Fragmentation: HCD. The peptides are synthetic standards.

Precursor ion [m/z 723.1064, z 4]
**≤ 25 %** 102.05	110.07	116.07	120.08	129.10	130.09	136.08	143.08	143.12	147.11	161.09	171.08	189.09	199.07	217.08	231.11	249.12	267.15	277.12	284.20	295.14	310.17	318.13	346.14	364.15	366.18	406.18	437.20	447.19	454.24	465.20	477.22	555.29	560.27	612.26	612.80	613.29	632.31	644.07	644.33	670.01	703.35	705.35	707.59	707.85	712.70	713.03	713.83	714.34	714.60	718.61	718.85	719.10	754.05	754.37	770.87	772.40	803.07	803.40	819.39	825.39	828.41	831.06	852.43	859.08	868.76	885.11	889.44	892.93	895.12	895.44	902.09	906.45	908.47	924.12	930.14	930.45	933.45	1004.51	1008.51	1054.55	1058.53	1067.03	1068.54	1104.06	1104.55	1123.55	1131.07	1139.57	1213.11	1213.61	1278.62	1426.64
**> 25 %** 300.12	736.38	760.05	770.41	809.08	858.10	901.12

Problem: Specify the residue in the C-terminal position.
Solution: K (lysine).

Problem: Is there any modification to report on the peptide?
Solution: No.

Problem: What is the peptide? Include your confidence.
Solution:
- TSEFFAAQLRAQISDDTTHPISYYK (prob. 99%)

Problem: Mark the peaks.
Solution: 809.08: y21+++, 760.05: y20+++, 858.10: y22+++, 736.38: y19+++, 901.12: y23+++, 770.41: y6+, 300.12: b3-H2O+, 189.09: b2+, 161.09: a2+, 318.13: b3+, 171.08: b2-H2O+, 1139.57: y20++, 712.70: y18+++, 120.08: Imm-F, 1213.61: y21++ iso1, 718.85: precursor-NH3++++, 1104.06: y19++, 454.24: y7++, 670.01: y17+++, 249.12: internal EF-CO, 147.11: y1+, 719.10: precursor-NH3++++ iso1, 465.20: b4+, 930.14: y24+++, 277.12: internal EF, 555.29: y9++, 217.08: internal SE, 718.61: precursor-H2O++++, 632.31: y16+++, 267.15: internal FF-CO, 612.80: y10++, 136.08: Imm-Y, 713.83: y12++, 437.20: a4+, 1213.11: y21++, 143.08: internal AA, 1068.54: y18++, 364.15: internal SEF, 560.27: y4+, 310.17: y2+, 110.07: Imm-H, 1008.51: y8+, 447.19: b4-H2O+, 1004.51: y17++, 889.44: y7-H2O+, 129.10: y1-H2O+, 102.05: Imm-E, 295.14: internal FF, 199.07: internal SE-H2O, 1426.64: y12+, 1131.07: y20-NH3++, 612.26: b5+, 366.18: internal FFA, 130.09: y1-NH3+, 346.14: internal SEF-H2O, 825.39: y14-H2O++

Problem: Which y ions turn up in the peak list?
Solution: y1, y2, y4, y6, y7, y8, y9, y10, y12, y16, y17, y18, y19, y20, y21, y22, y23 and y24.